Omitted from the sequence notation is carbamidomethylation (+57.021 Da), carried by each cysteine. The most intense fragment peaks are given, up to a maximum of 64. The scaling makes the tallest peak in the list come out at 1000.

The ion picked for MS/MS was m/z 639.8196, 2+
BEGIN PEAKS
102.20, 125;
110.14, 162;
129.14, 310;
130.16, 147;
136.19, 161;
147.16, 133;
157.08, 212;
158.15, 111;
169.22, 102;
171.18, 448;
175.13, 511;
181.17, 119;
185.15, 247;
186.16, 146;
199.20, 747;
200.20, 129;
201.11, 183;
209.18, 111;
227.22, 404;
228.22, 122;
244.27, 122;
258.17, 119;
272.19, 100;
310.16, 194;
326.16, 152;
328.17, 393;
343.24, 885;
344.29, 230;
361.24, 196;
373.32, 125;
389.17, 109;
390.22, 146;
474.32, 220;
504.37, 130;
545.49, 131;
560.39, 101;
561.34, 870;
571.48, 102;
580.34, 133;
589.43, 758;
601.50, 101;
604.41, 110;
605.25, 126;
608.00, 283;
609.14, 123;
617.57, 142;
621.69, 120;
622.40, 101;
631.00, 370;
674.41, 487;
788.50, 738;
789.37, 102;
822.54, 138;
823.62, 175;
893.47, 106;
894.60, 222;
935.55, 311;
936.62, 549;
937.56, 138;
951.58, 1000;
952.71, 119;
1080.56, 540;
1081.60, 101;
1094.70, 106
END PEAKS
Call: TPEYNISLGER [high, 99%]
Mods: none | Matched intensity: 58% | Cleavages seen: 9 of 10 | Measured neutral mass: 1277.625 Da | Cleavage: one end was not made by the enzyme
Ion assignments:
136.19 imm(Y)
157.08 y1-H2O
171.18 a2
175.13 y1
181.17 b2-H2O
199.20 b2
310.16 b3-H2O
328.17 b3
343.24 y3-H2O
361.24 y3
474.32 y4
561.34 y5
589.43 y10²⁺
605.25 b5
631.00 p-H2O²⁺
674.41 y6
788.50 y7
789.37 y7 M+1
951.58 y8
952.71 y8 M+1
1080.56 y9
1081.60 y9 M+1

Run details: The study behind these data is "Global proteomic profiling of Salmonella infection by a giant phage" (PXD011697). Experimental condition: organism: Salmonella enterica serovar Typhimurium; material: cells; medium: M9CA medium with glucose. The digesting enzyme was trypsin. The data come from Orbitrap Fusion Lumos. Fragment m/z values are accurate only to about 0.5.